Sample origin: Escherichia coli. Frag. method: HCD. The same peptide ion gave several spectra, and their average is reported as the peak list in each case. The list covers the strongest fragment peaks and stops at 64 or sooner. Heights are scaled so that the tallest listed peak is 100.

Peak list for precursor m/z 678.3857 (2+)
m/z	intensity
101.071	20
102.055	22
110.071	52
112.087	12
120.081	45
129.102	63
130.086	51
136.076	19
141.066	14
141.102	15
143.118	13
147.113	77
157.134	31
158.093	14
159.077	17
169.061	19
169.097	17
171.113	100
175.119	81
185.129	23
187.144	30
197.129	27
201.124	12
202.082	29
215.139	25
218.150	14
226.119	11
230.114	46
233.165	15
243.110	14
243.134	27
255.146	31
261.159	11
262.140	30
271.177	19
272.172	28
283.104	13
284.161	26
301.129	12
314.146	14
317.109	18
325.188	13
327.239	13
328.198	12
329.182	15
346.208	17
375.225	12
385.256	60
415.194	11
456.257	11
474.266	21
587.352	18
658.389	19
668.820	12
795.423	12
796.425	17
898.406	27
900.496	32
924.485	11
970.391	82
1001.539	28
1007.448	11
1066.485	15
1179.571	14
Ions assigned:
147.113,y1 +K
218.150,y2 +A
346.208,y3 +Q
474.266,y4 +Q
587.352,y5 +L
658.389,y6 +A
900.496,y9 +GGQ
1001.539,y10 +T
171.113,b2 +LG
129.102,y1-18
130.086,y1-17
201.124,y2-17
328.198,y3-18
329.182,y3-17
456.257,y4-18
143.118,a2
243.110,GGQ internal
314.146,GGQA internal
101.071,Imm-Q
First choice: LGALTGGQALQQAK - very strong, 99%
Theoretical neutral mass: 1354.7569 Da; Protein: Isocitrate lyase (aceA, P0A9G6); Taxon: Escherichia coli; Stretches of unproven order: L1-G2, A3-L4, G6-Q8